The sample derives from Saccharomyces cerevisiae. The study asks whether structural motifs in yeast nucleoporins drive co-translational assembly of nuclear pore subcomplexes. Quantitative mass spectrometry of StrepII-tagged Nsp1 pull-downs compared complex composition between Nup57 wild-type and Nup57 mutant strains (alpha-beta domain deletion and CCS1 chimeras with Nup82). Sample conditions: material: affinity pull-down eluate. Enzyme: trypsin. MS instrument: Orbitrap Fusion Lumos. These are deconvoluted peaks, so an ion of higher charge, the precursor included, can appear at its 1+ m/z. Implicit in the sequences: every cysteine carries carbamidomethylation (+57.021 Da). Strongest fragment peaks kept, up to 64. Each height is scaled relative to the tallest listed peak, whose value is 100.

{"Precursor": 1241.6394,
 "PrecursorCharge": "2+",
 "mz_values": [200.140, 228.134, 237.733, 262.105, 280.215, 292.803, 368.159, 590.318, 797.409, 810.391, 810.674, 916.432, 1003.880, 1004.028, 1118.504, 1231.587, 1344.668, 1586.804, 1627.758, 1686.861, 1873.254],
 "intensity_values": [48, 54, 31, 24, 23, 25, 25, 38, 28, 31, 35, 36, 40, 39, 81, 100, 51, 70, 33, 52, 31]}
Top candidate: NIAEAQGIVELLLSDYYSVEQK, probability 90%
Mass error: +0.1 ppm
Intensity explained: 57%
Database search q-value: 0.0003
Protein: Coatomer subunit epsilon (SEC28, P40509)
Residues: 212-233
Organism: Saccharomyces cerevisiae
Precursor neutral mass: 2481.264 Da
Labelled peaks: 200.140 a2 | 228.134 b2 | 590.318 y5 | 797.409 b8 | 916.432 y7 | 1118.504 y9 | 1231.587 y10 | 1344.668 y11 | 1586.804 y13